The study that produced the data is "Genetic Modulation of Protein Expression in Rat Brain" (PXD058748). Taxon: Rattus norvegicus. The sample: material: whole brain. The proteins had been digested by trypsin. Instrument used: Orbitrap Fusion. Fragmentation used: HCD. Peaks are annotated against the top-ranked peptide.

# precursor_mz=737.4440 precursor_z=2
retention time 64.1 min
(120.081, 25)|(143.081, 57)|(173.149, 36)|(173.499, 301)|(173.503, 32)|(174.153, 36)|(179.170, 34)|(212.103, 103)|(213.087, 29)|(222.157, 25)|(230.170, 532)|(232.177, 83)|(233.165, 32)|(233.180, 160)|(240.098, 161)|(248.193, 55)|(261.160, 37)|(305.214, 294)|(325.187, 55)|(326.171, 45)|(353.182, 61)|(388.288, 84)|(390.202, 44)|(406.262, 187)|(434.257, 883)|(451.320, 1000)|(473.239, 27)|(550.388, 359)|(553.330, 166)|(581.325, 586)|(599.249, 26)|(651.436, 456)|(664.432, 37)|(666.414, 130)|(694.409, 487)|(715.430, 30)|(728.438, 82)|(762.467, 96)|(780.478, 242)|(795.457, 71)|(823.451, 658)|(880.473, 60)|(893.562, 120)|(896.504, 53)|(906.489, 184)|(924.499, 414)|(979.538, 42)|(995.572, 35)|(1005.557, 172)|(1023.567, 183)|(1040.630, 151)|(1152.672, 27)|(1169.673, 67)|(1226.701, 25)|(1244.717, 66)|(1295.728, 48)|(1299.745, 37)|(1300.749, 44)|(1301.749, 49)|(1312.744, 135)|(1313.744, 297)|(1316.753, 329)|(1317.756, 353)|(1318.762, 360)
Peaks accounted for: {"451.32": "y1", "434.26": "b1", "823.45": "b4", "581.33": "b2", "694.41": "b3", "651.44": "y3", "924.50": "b5", "550.39": "y2", "305.21": "intact tag", "780.48": "y4", "406.26": "a1", "906.49": "b5-H2O", "1023.57": "b6", "1005.56": "b6-H2O", "553.33": "a2", "1040.63": "y6", "666.41": "a3", "893.56": "y5", "762.47": "y4-H2O", "728.44": "precursor-H2O(2+)", "795.46": "a4", "896.50": "a5", "390.20": "internal-FLE", "261.16": "internal-FL", "995.57": "a6", "233.17": "internal-FL-CO", "120.08": "imm(F)"}
Sequence: [+304.2071]-EFLETVK[+304.2071]
Probability: 99%
Modifications: a TMTpro tag on the N-terminus and a TMTpro tag on K7 | Precursor mass error: -0.1 ppm | Bonds covered: 6 of 6 | Residues the ladder does not order: none